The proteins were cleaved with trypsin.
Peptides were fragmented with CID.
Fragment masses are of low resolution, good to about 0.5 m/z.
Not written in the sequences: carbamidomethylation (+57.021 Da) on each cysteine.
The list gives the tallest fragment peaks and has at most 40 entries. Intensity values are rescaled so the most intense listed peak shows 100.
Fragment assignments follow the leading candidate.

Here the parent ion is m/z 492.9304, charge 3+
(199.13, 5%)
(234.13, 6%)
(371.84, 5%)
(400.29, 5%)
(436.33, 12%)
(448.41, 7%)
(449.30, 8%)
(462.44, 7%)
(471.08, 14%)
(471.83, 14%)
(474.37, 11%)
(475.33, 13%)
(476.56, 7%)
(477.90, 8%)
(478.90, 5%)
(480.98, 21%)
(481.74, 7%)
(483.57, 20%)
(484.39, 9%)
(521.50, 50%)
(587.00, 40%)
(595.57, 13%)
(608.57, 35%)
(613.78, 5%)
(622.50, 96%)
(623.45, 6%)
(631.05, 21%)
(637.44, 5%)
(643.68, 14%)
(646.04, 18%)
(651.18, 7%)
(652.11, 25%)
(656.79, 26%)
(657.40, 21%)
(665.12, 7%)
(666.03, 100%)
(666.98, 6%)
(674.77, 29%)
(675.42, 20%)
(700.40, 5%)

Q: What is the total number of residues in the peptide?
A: The peptide is 13 residues long.

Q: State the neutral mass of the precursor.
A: In daltons, 1475.769, from (m/z − 1.00728) × 3.

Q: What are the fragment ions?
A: 234.13 is y2, 371.84 is b6++, 400.29 is b7++, 436.33 is y4, 521.50 is b9++, 587.00 is b10++, 595.57 is y11++, 622.50 is b11++, 656.79 is b12-H2O++, 666.03 is b12++

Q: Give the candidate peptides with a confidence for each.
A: MRGQIRGLEMASK
Chance of being right: 99%

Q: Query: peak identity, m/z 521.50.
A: m/z 521.50 is labelled b9++, which refers to the first 9 residues (MRGQIRGLE), charge 2+.

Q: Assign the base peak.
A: m/z 666.03 is identified as b12++, representing the first 12 residues (MRGQIRGLEMAS), charge 2+.

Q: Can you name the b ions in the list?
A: b6, b7, b9, b10, b11 and b12.